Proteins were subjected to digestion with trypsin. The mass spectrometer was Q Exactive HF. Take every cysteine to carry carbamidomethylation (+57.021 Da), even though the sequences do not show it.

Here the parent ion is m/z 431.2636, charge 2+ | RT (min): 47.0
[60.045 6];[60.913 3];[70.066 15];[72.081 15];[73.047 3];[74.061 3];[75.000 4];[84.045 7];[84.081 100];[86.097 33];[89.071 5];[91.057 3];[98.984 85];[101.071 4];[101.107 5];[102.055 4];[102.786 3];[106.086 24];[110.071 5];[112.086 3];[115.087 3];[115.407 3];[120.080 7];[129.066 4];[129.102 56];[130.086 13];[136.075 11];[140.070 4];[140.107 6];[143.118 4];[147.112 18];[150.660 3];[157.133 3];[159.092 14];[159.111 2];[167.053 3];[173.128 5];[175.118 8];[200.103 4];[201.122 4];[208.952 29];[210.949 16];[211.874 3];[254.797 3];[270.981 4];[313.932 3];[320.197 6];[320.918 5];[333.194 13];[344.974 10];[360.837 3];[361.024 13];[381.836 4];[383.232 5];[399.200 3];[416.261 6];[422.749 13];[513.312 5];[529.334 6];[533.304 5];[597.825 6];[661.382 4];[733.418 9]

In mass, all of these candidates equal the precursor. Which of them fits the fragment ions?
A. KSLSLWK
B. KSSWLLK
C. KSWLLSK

Option A. The counts of b and y ions that match are 5 for A, 2 for B and 2 for C.

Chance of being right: 95%
Peak labels:
147.11 → y1
333.19 → y2
533.30 → y4
733.42 → y6
529.33 → b5
129.10 → y1-18
130.09 → y1-17
101.11 → a1
422.75 → p-17^2
60.05 → imm S
84.08 → imm K-17
86.10 → imm L/I
159.09 → imm W